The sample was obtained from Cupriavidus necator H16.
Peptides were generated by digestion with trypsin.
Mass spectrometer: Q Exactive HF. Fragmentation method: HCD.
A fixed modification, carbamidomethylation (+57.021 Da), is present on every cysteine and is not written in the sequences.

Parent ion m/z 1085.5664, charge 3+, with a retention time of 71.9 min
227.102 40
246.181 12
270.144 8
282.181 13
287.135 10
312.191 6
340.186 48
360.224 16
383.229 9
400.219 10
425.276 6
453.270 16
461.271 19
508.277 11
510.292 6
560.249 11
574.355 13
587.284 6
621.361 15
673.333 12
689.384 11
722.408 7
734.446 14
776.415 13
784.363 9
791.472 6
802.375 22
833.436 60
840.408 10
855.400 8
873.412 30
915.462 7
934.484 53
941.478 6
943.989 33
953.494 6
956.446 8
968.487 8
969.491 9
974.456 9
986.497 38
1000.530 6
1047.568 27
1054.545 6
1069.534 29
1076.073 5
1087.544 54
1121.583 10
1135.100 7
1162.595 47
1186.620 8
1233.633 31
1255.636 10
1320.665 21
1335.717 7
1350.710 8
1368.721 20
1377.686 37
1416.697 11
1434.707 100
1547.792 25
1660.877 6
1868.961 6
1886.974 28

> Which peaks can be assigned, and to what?
246.181  y2
360.224  y3
461.271  y4
574.355  y5
689.384  y6
776.415  y7
833.436  y8
934.484  y9
1047.568  y10
1162.595  y11
1233.633  y12
1320.665  y13
1377.686  y14
1434.707  y15
1547.792  y16
1660.877  y17
1886.974  y19
943.989  y19²⁺
1000.530  y20²⁺
1135.100  y23²⁺
287.135  b3
400.219  b4
560.249  b5
673.333  b6
802.375  b7
873.412  b8
986.497  b9
1087.544  b10
1255.636  b12
1368.721  b13
1416.697  y15-H2O
1868.961  y19-H2O
784.363  b7-H2O
855.400  b8-H2O
968.487  b9-H2O
1069.534  b10-H2O
1350.710  b13-H2O
227.102  internal-PE
270.144  internal-TPA
282.181  internal-PAL
312.191  internal-LTP
340.186  internal-LPE
383.229  internal-ALTP
453.270  internal-LPEL
508.277  internal-PALPE
510.292  internal-PELLG
621.361  internal-PALPEL
969.491  b9-H2O+i

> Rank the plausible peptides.
ASQLCLEALTPALPELLGGSADLTGSN[Deamidated]LTNVK
Probability: 0.99